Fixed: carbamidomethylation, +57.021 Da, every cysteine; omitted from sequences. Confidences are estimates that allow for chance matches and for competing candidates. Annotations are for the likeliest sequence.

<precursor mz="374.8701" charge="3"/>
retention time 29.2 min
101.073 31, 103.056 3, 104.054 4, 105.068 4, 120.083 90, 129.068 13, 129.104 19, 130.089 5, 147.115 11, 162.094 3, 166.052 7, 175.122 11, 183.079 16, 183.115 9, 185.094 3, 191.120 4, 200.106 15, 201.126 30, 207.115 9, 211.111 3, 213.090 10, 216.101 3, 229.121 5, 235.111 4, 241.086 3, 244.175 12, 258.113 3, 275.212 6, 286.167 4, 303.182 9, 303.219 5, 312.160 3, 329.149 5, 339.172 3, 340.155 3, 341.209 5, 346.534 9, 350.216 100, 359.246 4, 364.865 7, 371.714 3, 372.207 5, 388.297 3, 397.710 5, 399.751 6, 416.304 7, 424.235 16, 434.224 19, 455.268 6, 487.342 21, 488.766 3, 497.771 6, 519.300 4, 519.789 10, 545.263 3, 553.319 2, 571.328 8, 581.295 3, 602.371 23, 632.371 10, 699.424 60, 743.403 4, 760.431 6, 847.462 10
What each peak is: y1 at 147.115, y2 at 275.212, y3 at 388.297, y5 at 632.371, y6 at 760.431, y7 at 847.462, y7(2+) at 424.235, y8(2+) at 497.771, b2 at 129.068, y1-18 at 129.104, y1-17 at 130.089, y6-17 at 743.403, y6-18(2+) at 371.714, y6-17(2+) at 372.207, y8-18(2+) at 488.766, a2 at 101.073, imm F at 120.083
Suggested sequence: GAFSQDEIKK
Posterior probability: 0.99
Also possible: n/a
Intensity explained: 33% | Cleavages seen: 7 of 9 | Measured neutral mass: 1121.588 Da | Order not fixed by the main ion series: G1-A2, D6-E7

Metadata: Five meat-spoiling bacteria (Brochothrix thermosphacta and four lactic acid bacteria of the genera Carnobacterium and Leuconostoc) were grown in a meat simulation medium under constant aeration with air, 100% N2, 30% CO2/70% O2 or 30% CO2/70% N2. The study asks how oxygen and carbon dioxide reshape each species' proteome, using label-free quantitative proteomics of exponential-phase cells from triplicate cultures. Sample conditions: material: bacterial cells; medium: meat simulation medium; time: exponential growth phase. Proteolysis was carried out with trypsin. How were the spectra acquired? On Q Exactive HF-X, using HCD.